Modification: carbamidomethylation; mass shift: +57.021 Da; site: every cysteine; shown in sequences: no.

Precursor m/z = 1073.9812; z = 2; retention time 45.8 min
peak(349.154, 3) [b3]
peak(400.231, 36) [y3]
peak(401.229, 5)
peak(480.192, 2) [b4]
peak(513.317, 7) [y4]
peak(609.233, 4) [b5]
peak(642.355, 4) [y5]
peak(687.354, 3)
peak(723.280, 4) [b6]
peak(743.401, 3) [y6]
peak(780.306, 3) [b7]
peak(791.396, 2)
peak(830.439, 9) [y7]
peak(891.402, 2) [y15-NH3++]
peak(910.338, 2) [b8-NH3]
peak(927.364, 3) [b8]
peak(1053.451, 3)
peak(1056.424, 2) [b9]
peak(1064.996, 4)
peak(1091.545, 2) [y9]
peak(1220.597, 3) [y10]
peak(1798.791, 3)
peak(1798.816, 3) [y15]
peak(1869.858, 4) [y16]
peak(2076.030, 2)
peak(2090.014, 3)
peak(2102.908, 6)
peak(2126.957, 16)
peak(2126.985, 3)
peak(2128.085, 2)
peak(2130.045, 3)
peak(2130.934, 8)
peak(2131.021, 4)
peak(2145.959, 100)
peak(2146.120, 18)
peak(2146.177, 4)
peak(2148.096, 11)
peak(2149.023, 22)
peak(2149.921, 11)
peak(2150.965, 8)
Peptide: NYAMENGFENFSTEIPQR, probability 99%
Modified residues: none; Formula: C93H135N25O32S

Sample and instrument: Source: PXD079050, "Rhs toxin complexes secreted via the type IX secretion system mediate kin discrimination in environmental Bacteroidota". The sample was taken from Chryseobacterium nematophagum. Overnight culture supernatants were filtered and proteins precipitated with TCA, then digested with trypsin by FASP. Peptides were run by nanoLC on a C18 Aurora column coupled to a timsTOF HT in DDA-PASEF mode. Sample conditions: material: culture supernatant (secreted proteins); time: overnight culture; extract: TCA precipitation. The enzyme used for digestion was trypsin. The experiment used timsTOF HT as its mass spectrometer.